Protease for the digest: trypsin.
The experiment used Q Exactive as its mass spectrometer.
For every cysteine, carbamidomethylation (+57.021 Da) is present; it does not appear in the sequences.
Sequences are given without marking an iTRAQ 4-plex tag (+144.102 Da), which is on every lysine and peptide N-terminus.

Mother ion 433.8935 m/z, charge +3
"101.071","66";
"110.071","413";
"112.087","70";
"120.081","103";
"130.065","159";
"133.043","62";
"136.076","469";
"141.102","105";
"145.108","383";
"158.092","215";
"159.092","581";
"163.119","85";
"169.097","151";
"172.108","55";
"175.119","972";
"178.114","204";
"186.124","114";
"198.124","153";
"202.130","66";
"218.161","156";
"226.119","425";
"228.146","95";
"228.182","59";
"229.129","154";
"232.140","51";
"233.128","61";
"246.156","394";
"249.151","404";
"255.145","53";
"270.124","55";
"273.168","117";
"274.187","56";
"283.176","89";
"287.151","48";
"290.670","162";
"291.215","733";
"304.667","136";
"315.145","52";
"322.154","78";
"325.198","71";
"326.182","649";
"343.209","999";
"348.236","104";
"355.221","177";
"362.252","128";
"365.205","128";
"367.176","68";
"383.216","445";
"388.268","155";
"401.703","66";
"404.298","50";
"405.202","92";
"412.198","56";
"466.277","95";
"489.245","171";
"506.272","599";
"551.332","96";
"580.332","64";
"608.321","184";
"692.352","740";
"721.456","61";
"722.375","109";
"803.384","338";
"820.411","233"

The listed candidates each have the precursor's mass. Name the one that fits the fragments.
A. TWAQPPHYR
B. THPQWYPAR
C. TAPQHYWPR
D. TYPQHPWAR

B: THPQWYPAR. Series b and y, matched ions: 2 for A, 10 for B, 2 for C and 3 for D.

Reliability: almost certain
Explained peaks:
ion	m/z
y1+ +R	175.119
y3+ +PA	343.209
y3++	172.108
y4+ +Y	506.272
y5+ +W	692.352
y6+ +Q	820.411
b1+ +T	246.156
b2+ +H	383.216
b4+ +PQ	608.321
b4++	304.667
y1-NH3+	158.092
y2-H2O+	228.146
y2-NH3+	229.129
y3-H2O+	325.198
y3-NH3+	326.182
y4-NH3+	489.245
y6-NH3+	803.384
b2-H2O+	365.205
a1+	218.161
a2+	355.221
a4+	580.332
int(PA-CO)	141.102
int(PA)	169.097
int(PQ-CO)	198.124
int(PQ)	226.119
int(QW-CO)	287.151
int(QW)	315.145
int(PQW)	412.198
Imm-Q	101.071
Imm-H	110.071
Imm-R-NH3	112.087
Imm-Y	136.076
Imm-W	159.092
cleaved tag	145.108